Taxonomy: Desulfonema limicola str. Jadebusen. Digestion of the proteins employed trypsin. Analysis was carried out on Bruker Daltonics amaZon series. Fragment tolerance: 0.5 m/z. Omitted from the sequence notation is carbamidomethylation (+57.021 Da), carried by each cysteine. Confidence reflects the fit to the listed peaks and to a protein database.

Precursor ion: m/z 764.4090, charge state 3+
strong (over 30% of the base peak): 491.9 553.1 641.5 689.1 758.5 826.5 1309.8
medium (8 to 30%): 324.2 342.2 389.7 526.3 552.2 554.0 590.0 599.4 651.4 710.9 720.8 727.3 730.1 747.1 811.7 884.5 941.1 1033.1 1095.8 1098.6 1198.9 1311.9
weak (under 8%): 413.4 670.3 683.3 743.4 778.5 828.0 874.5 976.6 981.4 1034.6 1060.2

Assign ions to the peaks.
641.5 y6 | 778.5 y7 +H | 389.7 y7(2+) | 491.9 y9(2+) +GF | 1311.9 y12 +DVD | 720.8 y13(2+) +K | 651.4 y18(3+) | 1033.1 y19(2+) +N | 689.1 y19(3+) | 1095.8 b10 | 1309.8 b12 +VD | 874.5 b16(2+) | 981.4 b18(2+) +VN | 526.3 y5-H2O | 324.2 b3-NH3 | 590.0 y16(3+) or y11-H2O(2+) | 758.5 precursor-H2O(3+)

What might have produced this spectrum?
#1 ILNAIDPDKDVDGFHPVNVGR | 0.99

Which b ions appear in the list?
b10, b12, b16 and b18.

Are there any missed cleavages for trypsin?
Missed after K9; count 1.

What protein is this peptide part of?
Bifunctional protein FolD (folD, A0A975GHJ6), residues 110 to 130.

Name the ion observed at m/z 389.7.
m/z 389.7 is identified as y7(2+), representing the last 7 residues (HPVNVGR), charge 2+.